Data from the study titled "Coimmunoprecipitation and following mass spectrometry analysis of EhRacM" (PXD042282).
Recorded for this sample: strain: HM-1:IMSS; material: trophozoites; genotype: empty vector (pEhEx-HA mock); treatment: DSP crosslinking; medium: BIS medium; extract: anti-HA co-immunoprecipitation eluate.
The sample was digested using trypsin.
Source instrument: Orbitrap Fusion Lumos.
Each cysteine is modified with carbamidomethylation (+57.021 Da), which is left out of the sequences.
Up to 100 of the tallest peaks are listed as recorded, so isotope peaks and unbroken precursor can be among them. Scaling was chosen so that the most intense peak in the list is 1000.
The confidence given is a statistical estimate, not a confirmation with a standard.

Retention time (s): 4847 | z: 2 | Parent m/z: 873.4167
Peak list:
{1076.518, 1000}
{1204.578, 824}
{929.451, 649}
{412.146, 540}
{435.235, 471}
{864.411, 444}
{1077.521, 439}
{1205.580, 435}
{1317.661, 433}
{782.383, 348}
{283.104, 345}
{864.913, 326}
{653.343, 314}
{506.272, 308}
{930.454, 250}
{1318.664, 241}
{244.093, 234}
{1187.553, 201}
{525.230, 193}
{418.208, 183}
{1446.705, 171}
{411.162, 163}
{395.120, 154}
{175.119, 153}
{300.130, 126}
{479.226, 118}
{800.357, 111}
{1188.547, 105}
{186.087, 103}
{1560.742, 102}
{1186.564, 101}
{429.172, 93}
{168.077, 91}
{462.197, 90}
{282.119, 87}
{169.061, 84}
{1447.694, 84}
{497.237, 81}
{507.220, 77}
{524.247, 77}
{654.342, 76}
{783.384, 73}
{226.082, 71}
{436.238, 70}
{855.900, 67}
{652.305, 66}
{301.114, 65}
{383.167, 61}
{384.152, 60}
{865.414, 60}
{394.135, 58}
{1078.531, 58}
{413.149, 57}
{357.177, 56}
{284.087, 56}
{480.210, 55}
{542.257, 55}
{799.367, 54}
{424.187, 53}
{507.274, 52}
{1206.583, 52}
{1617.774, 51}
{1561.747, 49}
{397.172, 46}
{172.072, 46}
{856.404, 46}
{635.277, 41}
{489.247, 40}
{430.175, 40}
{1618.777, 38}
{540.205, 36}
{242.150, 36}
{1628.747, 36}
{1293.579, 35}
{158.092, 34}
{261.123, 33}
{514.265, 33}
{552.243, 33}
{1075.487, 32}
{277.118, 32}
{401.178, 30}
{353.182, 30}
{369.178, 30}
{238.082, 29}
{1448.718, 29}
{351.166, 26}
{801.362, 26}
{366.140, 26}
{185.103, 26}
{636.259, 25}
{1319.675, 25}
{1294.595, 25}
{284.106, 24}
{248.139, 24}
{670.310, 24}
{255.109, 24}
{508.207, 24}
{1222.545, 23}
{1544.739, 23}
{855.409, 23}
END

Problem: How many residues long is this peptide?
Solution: Its length is 14 residues.

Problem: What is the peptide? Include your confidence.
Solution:
- QGNELQFFEFAPYR (confidence 99%)

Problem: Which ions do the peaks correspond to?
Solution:
- 158.09: a2
- 168.08: b2-H2O
- 169.06: b2-NH3
- 172.07: int(GN)
- 175.12: y1
- 186.09: b2
- 226.08: int(NE-H2O)
- 242.15: int(LQ)
- 244.09: int(NE)
- 261.12: int(PY)
- 277.12: int(FE)
- 282.12: b3-H2O
- 283.10: b3-NH3
- 284.11: b3-NH3 13C
- 300.13: b3
- 301.11: int(GNE)
- 357.18: int(NEL)
- 401.18: a4
- 411.16: b4-H2O
- 412.15: b4-NH3
- 413.15: b4-NH3 13C
- 418.21: y3-NH3
- 424.19: int(FFE)
- 429.17: b4
- 430.18: b4 13C
- 435.24: y3
- 436.24: y3 13C
- 479.23: int(FAPY)
- 489.25: y4-NH3
- 506.27: y4
- 507.27: y4 13C
- 514.27: a5
- 524.25: b5-H2O
- 525.23: b5-NH3
- 542.26: b5
- 552.24: int(QFFE)
- 652.31: b6-H2O
- 653.34: y5
- 654.34: y5 13C
- 670.31: b6
- 782.38: y6
- 783.38: y6 13C
- 799.37: b7-H2O
- 800.36: b7-NH3
- 801.36: b7-NH3 13C
- 864.41: p-H2O++
- 864.91: p-H2O++ 13C
- 865.41: p-H2O++ 13C2
- 929.45: y7
- 930.45: y7 13C
- 1075.49: b9-H2O
- 1076.52: y8
- 1077.52: y8 13C
- 1078.53: y8 13C2
- 1186.56: y9-H2O
- 1187.55: y9-NH3
- 1188.55: y9-NH3 13C
- 1204.58: y9
- 1205.58: y9 13C
- 1206.58: y9 13C2
- 1222.55: b10-H2O
- 1293.58: b11-H2O
- 1317.66: y10
- 1318.66: y10 13C
- 1319.68: y10 13C2
- 1446.71: y11
- 1560.74: y12
- 1561.75: y12 13C
- 1617.77: y13
- 1618.78: y13 13C

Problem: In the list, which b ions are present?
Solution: b2, b3, b4, b5 and b6.

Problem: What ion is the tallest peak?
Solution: m/z 1076.518, ion y8, the last 8 residues (FFEFAPYR), charge 1+.

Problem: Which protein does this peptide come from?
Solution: Galactose/N-acetyl-D-galactosamine lectin light subunit 1 (lgl1, Q03077), residues 133 to 146 (other genes whose proteins hold it: 3).